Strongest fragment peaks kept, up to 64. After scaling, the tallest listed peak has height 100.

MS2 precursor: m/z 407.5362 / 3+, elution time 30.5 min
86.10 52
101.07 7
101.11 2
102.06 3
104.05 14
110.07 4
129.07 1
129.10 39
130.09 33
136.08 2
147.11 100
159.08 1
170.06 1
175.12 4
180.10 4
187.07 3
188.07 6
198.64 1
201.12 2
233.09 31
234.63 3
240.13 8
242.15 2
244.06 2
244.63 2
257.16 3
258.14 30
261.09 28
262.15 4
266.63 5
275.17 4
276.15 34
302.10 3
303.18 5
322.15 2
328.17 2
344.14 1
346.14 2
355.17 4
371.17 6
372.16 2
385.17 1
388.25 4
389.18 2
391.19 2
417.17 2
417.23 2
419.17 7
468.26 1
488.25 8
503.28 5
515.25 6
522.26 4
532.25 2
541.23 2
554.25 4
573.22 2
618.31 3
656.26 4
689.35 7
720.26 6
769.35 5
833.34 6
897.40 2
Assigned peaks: 147.11: y1; 275.17: y2; 388.25: y3; 503.28: y4; 618.31: y5; 689.35: y6; 554.25: y9^2; 417.23: b3; 532.25: b4; 266.63: b4^2; 833.34: b7; 417.17: b7^2; 129.10: y1-H2O; 130.09: y1-NH3; 257.16: y2-H2O; 258.14: y2-NH3; 522.26: y9-CH4SO^2; 468.26: b4-CH4SO; 769.35: b7-CH4SO; 159.08: int DA-CO; 187.07: int DA; 242.15: int LQ; 302.10: int DAD; 344.14: int DDL; 419.17: int M(ox)RD; 86.10: imm L/I; 101.07: imm Q; 101.11: imm K; 104.05: imm M
Best candidate: LM(ox)RDADDLQK, probability 0.99
Calculated monoisotopic mass: 1219.5867 Da; Mass error: +0.1 ppm; Matched intensity: 64%; Precursor neutral mass: 1219.587 Da; Order taken from the database: M2-R3

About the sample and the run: The protein sample was treated with trypsin for digestion. The instrument in this experiment was Q Exactive Plus.